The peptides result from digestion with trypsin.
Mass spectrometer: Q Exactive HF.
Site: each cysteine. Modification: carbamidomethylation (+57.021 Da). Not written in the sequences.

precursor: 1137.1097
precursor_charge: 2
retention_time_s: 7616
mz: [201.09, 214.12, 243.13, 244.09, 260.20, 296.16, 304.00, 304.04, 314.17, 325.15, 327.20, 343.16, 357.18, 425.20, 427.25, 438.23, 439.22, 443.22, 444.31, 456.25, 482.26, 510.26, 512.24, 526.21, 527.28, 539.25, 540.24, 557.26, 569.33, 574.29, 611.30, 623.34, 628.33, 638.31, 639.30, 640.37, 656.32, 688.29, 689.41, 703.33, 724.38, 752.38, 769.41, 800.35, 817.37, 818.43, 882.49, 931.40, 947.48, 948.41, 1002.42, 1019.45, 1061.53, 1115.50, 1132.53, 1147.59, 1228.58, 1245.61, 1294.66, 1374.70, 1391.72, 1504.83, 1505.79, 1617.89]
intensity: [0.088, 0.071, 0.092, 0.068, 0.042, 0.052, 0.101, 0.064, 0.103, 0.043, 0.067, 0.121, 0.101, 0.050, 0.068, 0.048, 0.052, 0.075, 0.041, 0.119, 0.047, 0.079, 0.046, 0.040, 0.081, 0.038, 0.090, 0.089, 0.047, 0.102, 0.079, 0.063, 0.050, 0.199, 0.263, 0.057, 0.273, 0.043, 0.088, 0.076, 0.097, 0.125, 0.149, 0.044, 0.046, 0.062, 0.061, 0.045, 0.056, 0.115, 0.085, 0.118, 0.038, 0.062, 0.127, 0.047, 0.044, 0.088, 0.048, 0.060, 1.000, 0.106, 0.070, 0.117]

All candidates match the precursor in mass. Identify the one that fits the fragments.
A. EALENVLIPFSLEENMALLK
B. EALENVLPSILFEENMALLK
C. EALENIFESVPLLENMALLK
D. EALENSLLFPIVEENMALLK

Answer A: EALENVLIPFSLEENMALLK. The b and y ions that match come to 16 for A, 12 for B, 8 for C and 8 for D.

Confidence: secure, 99%
Fragment ions: y2 at 260.20; y4 at 444.31; y6 at 689.41; y8 at 947.48; y10 at 1147.59; y11 at 1294.66; y12 at 1391.72; y13 at 1504.83; y14 at 1617.89; b2 at 201.09; b3 at 314.17; b4 at 443.22; b5 at 557.26; b6 at 656.32; b7 at 769.41; b8 at 882.49; y12-NH3 at 1374.70; b3-H2O at 296.16; b4-H2O at 425.20; b5-H2O at 539.25; b5-NH3 at 540.24; b6-H2O at 638.31; b6-NH3 at 639.30; b7-NH3 at 752.38; a6 at 628.33; internal-NV at 214.12; internal-LE at 243.13; internal-EN at 244.09; internal-ENV-H2O at 325.15; internal-NVL at 327.20; internal-ENV at 343.16; internal-LEN at 357.18; internal-LENV at 456.25; internal-PFSLE at 574.29; internal-PFSLEE at 703.33